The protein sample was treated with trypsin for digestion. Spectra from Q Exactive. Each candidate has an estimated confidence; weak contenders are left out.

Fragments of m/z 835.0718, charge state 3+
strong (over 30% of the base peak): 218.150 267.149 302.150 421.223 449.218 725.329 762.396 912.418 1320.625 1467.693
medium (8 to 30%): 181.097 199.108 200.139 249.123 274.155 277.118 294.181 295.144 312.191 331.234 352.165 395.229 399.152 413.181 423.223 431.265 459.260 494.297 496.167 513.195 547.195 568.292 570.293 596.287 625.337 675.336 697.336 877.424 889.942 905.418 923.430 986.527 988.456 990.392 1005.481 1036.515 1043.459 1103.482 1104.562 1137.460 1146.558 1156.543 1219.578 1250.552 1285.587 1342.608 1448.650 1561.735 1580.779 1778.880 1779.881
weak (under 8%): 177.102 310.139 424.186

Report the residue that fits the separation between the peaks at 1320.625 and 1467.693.
Gap 147.068: phenylalanine (F), residue mass 147.068.

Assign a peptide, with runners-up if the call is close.
PGFFFEPTLFTDVQDHMYIAK (99%)

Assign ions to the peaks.
218.150 is y2+, 331.234 is y3+, 494.297 is y4+, 625.337 is y5+, 762.396 is y6+, 877.424 is y7+, 1005.481 is y8+, 1219.578 is y10+, 1320.625 is y11+, 1467.693 is y12+, 1580.779 is y13+, 1778.880 is y15+, 889.942 is y15++, 302.150 is b3+, 449.218 is b4+, 596.287 is b5+, 725.329 is b6+, 923.430 is b8+, 1036.515 is b9+, 200.139 is y2-H2O+, 988.456 is y8-NH3+, 905.418 is b8-H2O+, 274.155 is a3+, 421.223 is a4+, 568.292 is a5+, 697.336 is a6+, 181.097 is internal PT-H2O, 199.108 is internal PT, 249.123 is internal FT, 267.149 is internal FF-CO, 277.118 is internal FE, 294.181 is internal PTL-H2O, 295.144 is internal FF, 312.191 is internal PTL, 352.165 is internal GFF, 424.186 is internal FFE, 459.260 is internal PTLF, 547.195 is internal DHMY, 675.336 is internal PTLFTD, 1779.881 is y15+ isotope